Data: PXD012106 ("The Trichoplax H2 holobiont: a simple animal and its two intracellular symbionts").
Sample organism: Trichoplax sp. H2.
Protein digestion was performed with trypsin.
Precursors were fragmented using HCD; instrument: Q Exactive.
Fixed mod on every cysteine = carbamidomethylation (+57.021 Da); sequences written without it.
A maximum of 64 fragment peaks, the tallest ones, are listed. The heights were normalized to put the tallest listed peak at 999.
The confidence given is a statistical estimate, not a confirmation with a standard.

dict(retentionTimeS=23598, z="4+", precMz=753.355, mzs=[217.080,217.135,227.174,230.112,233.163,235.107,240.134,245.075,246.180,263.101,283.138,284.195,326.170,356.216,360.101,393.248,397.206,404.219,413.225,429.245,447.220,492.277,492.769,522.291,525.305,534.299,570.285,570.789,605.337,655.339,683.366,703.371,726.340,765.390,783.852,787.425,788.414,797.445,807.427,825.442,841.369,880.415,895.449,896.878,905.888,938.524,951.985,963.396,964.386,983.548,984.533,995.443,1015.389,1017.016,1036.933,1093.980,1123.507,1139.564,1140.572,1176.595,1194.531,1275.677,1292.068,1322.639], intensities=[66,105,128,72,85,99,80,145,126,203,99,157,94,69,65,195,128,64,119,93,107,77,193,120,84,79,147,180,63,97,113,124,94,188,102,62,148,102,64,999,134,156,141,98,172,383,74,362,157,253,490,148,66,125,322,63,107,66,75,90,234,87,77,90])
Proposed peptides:
1) AASAKPEVAIFDEDDEKAQDDGWEFVK: 99%
Mods: none
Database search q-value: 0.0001
Measured neutral mass: 3009.391 Da
Fragment assignments: 217.080 -> DE-28 internal, 230.112 -> b3, 235.107 -> FD-28 internal, 245.075 -> DE internal, 246.180 -> y2, 263.101 -> FD internal, 283.138 -> b4-18, 284.195 -> VAI internal, 326.170 -> PEV internal, 360.101 -> DED internal, 393.248 -> y3, 397.206 -> PEVA internal, 404.219 -> b9-18^2, 413.225 -> b9^2, 429.245 -> b5, 447.220 -> AIFD internal, 522.291 -> y4, 534.299 -> b11-18^2, 655.339 -> b7, 726.340 -> y12^2, 765.390 -> y6, 783.852 -> y13^2, 797.445 -> a9, 807.427 -> b9-18, 825.442 -> b9, 841.369 -> y14^2, 880.415 -> y7, 896.878 -> y15-18^2, 905.888 -> y15^2, 938.524 -> b10, 963.396 -> y16^2, 995.443 -> y8, 1036.933 -> y17^2, 1123.507 -> y9, 1194.531 -> y10, 1322.639 -> y11